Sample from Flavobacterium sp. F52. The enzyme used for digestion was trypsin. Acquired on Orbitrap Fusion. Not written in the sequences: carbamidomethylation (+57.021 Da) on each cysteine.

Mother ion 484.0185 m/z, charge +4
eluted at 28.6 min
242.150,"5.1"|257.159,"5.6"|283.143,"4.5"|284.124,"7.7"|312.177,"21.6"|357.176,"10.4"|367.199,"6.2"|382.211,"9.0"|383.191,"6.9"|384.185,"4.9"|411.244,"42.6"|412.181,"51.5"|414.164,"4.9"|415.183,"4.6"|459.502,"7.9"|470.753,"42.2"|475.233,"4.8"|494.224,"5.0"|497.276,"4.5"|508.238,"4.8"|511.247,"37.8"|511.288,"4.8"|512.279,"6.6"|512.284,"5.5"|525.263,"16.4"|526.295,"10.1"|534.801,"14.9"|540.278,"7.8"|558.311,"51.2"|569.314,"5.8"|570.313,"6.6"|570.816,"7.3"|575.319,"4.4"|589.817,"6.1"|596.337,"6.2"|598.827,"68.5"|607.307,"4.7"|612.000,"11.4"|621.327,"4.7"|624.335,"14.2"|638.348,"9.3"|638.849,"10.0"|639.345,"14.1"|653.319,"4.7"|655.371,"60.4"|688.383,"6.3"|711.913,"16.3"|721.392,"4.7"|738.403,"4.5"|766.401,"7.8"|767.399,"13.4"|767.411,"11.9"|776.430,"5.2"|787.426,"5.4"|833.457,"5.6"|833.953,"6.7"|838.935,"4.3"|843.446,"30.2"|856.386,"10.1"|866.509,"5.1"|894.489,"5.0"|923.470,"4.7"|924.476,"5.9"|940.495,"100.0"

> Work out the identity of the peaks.
y2+ +HR (312.18), y3+ +V (411.24), y4+ +F (558.31), y7+ +GEV (843.45), y8+ +P (940.50), y8++ (470.75), y9++ +K (534.80), y10++ +A (570.31), y11++ +G (598.83), y12++ +I (655.37), y13++ +I (711.91), y14++ +E (776.43), y15++ +N (833.46), y17+++ +PA (612.00), b4+ (382.21), b5+ +E (511.25), b6+ +I (624.34), b13++ (638.85), b14++ +V (688.38), y8-NH3+ (923.47), y9-NH3++ (526.30), y11-H2O++ (589.82), b5-NH3+ (494.22), b6-NH3+ (607.31), a6+ (596.34), internal IGA (242.15), internal GAK (257.16), internal PGE (284.12), internal NEI (357.18), internal PGEV (383.19), internal PANE (412.18), internal PANEI (525.26), internal PANEII (638.35), y10++ isotope (570.82), b13++ isotope (639.35), y15++ isotope (833.95)

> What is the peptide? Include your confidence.
#1 VPANEIIGAKPGEVFVHR	0.99